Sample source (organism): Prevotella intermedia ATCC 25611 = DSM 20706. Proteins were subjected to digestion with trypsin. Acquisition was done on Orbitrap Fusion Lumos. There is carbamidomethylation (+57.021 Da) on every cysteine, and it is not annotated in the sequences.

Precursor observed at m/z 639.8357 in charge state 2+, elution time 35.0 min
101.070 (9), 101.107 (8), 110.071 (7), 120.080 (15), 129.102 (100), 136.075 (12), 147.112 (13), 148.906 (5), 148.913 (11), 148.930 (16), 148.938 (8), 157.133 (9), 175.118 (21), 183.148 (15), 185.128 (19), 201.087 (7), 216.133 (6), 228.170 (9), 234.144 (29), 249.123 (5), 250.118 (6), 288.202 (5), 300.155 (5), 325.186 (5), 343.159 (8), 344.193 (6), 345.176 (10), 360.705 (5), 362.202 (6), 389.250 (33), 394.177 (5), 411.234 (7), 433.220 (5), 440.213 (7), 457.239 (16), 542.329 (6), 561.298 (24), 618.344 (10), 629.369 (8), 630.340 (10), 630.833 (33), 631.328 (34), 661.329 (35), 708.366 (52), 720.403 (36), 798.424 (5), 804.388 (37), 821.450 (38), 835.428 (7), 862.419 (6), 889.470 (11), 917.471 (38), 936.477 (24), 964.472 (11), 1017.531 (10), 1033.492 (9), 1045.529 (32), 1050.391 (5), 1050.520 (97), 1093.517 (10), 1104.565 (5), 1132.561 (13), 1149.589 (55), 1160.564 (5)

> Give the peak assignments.
y1-H2O at 129.10; b7 at 917.47; b6 at 804.39; b5 at 661.33; prec-NH3^2+ at 631.33; prec-H2O^2+ at 630.83; b8 at 1045.53; y2 at 234.14; immonium F at 120.08; y1 at 147.11; b9 at 1132.56; a7 at 889.47; a8 at 1017.53; y3-NH3 at 345.18; y5 at 618.34; immonium Q at 101.07; immonium K at 101.11; y3 at 362.20; y2-H2O at 216.13; y3-H2O at 344.19; b3 at 433.22; a9 at 1104.57

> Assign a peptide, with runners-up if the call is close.
RFELDE[+14.0157]LQSK [0.90]

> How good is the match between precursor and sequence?
The theoretical value, m/z 639.8381, yields a relative error of -3.7 ppm.

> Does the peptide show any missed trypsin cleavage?
1 found, after R1.

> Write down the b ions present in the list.
b3, b5, b6, b7, b8 and b9.